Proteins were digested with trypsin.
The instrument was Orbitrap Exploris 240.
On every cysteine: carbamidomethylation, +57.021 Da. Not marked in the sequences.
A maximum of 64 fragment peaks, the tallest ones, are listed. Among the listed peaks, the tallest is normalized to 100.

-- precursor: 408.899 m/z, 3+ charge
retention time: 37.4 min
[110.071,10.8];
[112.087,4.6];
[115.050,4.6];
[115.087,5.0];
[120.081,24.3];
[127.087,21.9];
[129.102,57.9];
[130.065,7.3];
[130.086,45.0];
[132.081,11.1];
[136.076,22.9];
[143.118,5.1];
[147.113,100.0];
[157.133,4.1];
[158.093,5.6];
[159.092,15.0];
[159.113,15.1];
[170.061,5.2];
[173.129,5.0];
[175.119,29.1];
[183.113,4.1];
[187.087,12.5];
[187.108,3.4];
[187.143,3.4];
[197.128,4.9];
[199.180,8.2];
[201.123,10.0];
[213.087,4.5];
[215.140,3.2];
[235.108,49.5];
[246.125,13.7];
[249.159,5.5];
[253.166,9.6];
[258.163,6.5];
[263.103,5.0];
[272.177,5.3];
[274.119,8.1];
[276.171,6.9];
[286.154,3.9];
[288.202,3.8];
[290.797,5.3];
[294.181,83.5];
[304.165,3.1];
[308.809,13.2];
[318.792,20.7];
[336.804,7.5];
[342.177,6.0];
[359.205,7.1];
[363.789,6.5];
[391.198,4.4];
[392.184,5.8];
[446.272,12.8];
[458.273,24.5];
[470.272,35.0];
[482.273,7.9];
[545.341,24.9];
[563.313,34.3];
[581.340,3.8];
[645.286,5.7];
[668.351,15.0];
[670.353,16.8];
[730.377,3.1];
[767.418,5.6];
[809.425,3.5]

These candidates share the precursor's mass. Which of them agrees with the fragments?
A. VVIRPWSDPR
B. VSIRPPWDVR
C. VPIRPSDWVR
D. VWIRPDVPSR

Final answer: D, VWIRPDVPSR. b and y ion matches: 3 for A, 3 for B, 3 for C and 9 for D.

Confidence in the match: 99%
Peak labels: 175.119 (y(1)) | 359.205 (y(3)) | 458.273 (y(4)) | 670.353 (y(6)) | 470.272 (y(8)++) | 563.313 (y(9)++) | 286.154 (b(2)) | 767.418 (b(6)) | 482.273 (b(8)++) | 158.093 (y(1)-NH3) | 342.177 (y(3)-NH3) | 809.425 (y(7)-NH3) | 258.163 (a(2)) | 112.087 (imm. R-NH3) | 159.092 (imm. W)